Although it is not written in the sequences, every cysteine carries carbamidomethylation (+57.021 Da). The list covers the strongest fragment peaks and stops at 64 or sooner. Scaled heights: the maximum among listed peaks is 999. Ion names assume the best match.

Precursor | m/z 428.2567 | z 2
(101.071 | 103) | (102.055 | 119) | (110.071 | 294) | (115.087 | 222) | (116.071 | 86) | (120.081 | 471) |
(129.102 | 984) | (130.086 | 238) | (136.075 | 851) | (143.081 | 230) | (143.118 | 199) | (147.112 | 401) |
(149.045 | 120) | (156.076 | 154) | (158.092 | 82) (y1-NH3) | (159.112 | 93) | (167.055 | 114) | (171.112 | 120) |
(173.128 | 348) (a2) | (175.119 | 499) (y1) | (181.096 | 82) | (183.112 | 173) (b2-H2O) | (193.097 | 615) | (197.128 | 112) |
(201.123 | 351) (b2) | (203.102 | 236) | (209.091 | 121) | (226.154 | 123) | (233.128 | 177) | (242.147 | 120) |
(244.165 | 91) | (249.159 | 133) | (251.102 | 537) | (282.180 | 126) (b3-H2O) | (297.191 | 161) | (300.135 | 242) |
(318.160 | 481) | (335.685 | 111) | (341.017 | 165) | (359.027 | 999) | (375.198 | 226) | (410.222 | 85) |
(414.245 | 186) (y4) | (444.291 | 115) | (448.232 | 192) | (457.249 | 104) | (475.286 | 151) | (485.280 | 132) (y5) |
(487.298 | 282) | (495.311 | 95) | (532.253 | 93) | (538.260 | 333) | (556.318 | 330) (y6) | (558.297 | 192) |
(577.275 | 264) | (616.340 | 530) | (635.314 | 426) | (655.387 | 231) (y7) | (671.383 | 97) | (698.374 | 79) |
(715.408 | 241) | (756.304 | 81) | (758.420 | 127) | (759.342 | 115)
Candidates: {"VTVAAPAAR": "secure, 99%"}
PTMs: none
Molecular formula: C37H66N12O11
Cleavages seen: 5 of 8
Residues the ladder does not order: V1-T2, P6-A8

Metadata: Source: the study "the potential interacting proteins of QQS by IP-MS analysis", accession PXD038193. Source organism: Arabidopsis thaliana. Conditions of this sample: material: anthers; time: flower stage 12-15; genotype: QQS overexpression (35S:QQS-GFP); extract: anti-GFP immunoprecipitation. Digestion was done with trypsin. Precursors were fragmented using HCD; instrument: LTQ.